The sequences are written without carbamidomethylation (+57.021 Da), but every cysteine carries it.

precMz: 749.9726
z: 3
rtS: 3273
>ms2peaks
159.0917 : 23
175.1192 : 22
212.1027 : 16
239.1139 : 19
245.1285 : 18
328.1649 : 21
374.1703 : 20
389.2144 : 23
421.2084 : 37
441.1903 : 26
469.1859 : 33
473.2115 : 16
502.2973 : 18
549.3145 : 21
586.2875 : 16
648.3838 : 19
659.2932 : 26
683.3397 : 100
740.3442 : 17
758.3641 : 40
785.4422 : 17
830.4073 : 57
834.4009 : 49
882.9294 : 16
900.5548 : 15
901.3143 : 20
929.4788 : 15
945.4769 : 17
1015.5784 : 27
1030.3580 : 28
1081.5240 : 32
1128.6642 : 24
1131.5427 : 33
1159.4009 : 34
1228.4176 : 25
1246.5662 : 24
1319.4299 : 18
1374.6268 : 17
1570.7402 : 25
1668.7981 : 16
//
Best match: SSEESHEDEECVFPFT(fo)YK
Estimated confidence: 0.35
Competing matches: none
Labelled peaks: 683.3397 = y5+, 830.4073 = y6+, 421.2084 = y3-H2O+, 1159.4009 = b10+, 1030.3580 = b9+, 374.1703 = internal-PFT(fo), 901.3143 = b8+, 1319.4299 = b11+, 586.2875 = y4+, 929.4788 = y7+

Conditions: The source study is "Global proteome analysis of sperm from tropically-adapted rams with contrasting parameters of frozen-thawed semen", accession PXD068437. Taxonomy: Ovis aries. Recorded for this sample: strain: hair sheep. Cleavage enzyme: trypsin. Which instrument? Q Exactive Plus.